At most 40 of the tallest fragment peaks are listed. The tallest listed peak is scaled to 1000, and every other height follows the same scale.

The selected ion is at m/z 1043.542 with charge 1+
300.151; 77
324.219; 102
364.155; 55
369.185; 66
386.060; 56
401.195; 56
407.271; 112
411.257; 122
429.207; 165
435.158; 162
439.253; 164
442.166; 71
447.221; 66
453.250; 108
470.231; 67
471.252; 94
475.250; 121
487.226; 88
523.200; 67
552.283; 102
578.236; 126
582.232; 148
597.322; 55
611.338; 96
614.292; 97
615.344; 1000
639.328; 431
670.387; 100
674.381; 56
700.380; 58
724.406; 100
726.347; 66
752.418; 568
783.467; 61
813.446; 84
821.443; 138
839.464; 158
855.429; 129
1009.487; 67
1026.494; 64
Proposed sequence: DALEPLLSW [0.99]
Calculated monoisotopic mass: 1042.5335 Da; Matched intensity: 53%; Backbone bonds with an ion: 5 of 8; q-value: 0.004; Measured neutral mass: 1042.535 Da; Order not fixed by the main ion series: D1-L3, P5-L6
Assignments:
- 615.344: y5
- 752.418: b7
- 639.328: b6
- 429.207: b4
- 839.464: b8
- 821.443: b8-H2O
- 411.257: internal PLLS
- 611.338: a6
- 300.151: b3
- 1026.494: parent-NH3
- 401.195: a4
- 597.322: y5-H2O

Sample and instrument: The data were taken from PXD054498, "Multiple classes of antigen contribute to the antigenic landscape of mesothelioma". The sample originates from Homo sapiens. The samples were not digested with a protease. Data acquired on Bruker Daltonics timsTOF series.